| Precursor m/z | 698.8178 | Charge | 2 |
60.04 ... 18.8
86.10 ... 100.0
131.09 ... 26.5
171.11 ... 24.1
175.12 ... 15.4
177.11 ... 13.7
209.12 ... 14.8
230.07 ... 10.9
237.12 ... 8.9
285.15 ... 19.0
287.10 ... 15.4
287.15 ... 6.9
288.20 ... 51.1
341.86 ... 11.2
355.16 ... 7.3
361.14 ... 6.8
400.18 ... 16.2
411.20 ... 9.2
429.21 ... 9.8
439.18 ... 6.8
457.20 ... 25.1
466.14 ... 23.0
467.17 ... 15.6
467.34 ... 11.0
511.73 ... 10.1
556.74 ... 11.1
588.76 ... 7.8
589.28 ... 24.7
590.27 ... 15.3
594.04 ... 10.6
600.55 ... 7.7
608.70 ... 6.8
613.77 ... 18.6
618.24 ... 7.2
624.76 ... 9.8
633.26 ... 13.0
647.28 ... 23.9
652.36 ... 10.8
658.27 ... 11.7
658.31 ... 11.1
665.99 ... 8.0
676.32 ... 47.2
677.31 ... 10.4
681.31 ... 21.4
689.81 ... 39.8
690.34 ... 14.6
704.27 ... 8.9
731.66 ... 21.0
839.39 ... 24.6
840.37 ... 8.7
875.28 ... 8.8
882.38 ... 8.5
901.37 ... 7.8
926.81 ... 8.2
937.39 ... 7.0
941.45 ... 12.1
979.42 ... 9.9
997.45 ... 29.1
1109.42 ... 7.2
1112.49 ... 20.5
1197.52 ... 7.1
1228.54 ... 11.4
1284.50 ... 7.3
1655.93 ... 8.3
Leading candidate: LGGGDGTYSEGDLR
Reliability: very strong, 99%
Molecular formula: C57H89N17O24
Calculated monoisotopic mass: 1395.6266 Da
Cleavages seen: 10 of 13
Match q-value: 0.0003
From protein: Uncharacterized protein (HFX_1679, I3R575)
Location: 42-55
Observed mass: 1395.621 Da
Peak annotations:
175.12 y1
288.20 y2
589.28 y5
676.32 y6
839.39 y7
997.45 y9
1112.49 y10
556.74 y10(2+)
613.77 y12(2+)
171.11 b2
285.15 b4
400.18 b5
457.20 b6
937.39 b10
1109.42 b12
658.31 y6-H2O
411.20 y7-H2O(2+)
439.18 b6-H2O
689.81 p-H2O(2+)
230.07 internal GGD
287.10 internal GGGD
60.04 imm(S)
86.10 imm(L/I)

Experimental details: Origin (species): Haloferax mediterranei ATCC 33500. Sample details: strain: R-4 (ATCC 33500); material: membrane fraction (detergent micelles); genotype: wild type; treatment: anaerobic with 50 mM nitrate (denitrifying); time: 6 days anaerobic incubation; medium: 20% salt water with 0.5% yeast extract; extract: Triton X-100 solubilised membrane proteins; method: reversed-phase peptide LC, positive ESI QTOF, Auto MS/MS. The sample was digested using trypsin. Fragmentation used: CID.